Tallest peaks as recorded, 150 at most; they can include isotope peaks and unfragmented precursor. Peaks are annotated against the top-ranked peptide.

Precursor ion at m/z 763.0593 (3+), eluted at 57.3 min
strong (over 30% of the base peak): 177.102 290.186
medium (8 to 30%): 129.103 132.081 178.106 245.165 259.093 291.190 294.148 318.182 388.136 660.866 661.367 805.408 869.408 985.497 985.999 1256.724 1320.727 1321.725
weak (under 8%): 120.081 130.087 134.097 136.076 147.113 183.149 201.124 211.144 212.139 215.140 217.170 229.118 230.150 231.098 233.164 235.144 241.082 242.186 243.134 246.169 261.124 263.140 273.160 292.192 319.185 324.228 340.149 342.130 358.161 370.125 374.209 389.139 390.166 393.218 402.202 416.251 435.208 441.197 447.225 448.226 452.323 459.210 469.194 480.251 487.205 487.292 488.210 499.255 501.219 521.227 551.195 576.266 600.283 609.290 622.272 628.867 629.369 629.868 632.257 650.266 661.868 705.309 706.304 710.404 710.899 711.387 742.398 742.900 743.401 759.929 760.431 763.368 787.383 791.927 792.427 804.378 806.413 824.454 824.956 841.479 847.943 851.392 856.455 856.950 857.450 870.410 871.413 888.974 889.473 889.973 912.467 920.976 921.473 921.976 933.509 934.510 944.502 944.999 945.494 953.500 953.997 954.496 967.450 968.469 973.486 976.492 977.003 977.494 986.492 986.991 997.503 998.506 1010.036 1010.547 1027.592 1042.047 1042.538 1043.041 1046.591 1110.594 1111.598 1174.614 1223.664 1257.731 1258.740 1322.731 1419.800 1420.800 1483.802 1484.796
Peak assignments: imm F (120.081), y1-H2O (129.103), y1-NH3 (130.087), imm Y (136.076), y1 (147.113), a1 (177.102), a1 13C (178.106), internal-PL-CO (183.149), internal-EV-CO (201.124), internal-PL (211.144), internal-LE-CO (215.140), internal-EV (229.118), y2-CH4SO (230.150), internal-EE-CO (231.098), internal-VY-CO (235.144), internal-EE-H2O (241.082), internal-LK (242.186), internal-LE (243.134), internal-EE (259.093), internal-YP (261.124), internal-VY (263.140), a2 (290.186), a2 13C (291.190), a2 13C2 (292.192), y2 (294.148), b2 (318.182), b2 13C (319.185), internal-PLL (324.228), internal-EEV-H2O (340.149), internal-EEV (358.161), internal-EEE-H2O (370.125), internal-YPL (374.209), internal-EEE (388.136), internal-EEE 13C (389.139), internal-PYE (390.166), y3 (393.218), y4-CH4SO (416.251), y7^2+ (435.208), b3 (447.225), b3 13C (448.226), internal-PLLK (452.323), y4 (480.251), internal-EEEV (487.205), internal-YPLL (487.292), internal-EEEV 13C (488.210), y8^2+ (499.255), internal-LEEE (501.219), internal-EEVY (521.227), b4 (576.266), y5 (609.290), y11-CH4SO^2+ (628.867), y11-CH4SO^2+ 13C (629.369), y11-CH4SO^2+ 13C2 (629.868), y11^2+ (660.866), y11^2+ 13C (661.367), y11^2+ 13C2 (661.868), b5 (705.309), y12^2+ (742.398), y12^2+ 13C (742.900), y12^2+ 13C2 (743.401), y13-CH4SO^2+ (759.929), y13-CH4SO^2+ 13C (760.431), y13^2+ (791.927), y13^2+ 13C (792.427), b6 (804.378), y7-CH4SO (805.408), y7-CH4SO 13C (806.413), y14-CH4SO^2+ (824.454), y14-CH4SO^2+ 13C (824.956), y14-NH3^2+ (847.943), y7-H2O (851.392), y14^2+ (856.455), y14^2+ 13C (856.950), y14^2+ 13C2 (857.450), y7 (869.408), y7 13C (870.410), y7 13C2 (871.413), y15-CH4SO^2+ (888.974), y15-CH4SO^2+ 13C (889.473), y15-CH4SO^2+ 13C2 (889.973), y15-NH3^2+ (912.467), y15^2+ (920.976), y15^2+ 13C (921.473), y15^2+ 13C2 (921.976), y8-CH4SO (933.509), y8-CH4SO 13C (934.510), y16-CH4SO^2+ (953.500), y16-CH4SO^2+ 13C (953.997), y16-CH4SO^2+ 13C2 (954.496), b7 (967.450), y16-H2O^2+ (976.492), y16^2+ (985.497), y16^2+ 13C (985.999), y16^2+ 13C2 (986.492), y16^2+ 13C3 (986.991), y8 (997.503), y8 13C (998.506), y17-CH4SO^2+ (1010.036), y17^2+ (1042.047), y9-CH4SO (1046.591), y9 (1110.594), y9 13C (1111.598), y10 (1223.664), y11-CH4SO (1256.724), y11-CH4SO 13C (1257.731), y11-CH4SO 13C2 (1258.740), y11 (1320.727), y11 13C (1321.725), y11 13C2 (1322.731), y12 (1483.802), y12 13C (1484.796)
Peptide matches:
1. [+57.0215]-FLEEEVYPLLKPYESVM[+15.9949]K [85%]
Molecular formula: C107H163N21O32S
Calculated mass: 2286.1494 Da
Matched intensity: 87%
Cleavages seen: 16 of 17
Protein match: Adenylosuccinate lyase (ADSL, P30566)
Residues: 460-477
Species: Homo sapiens
Observed mass: 2286.156 Da
Order taken from the database: P12-Y13

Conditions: Origin (species): Homo sapiens. enzyme=trypsin. Data were collected with HCD fragmentation on Q Exactive.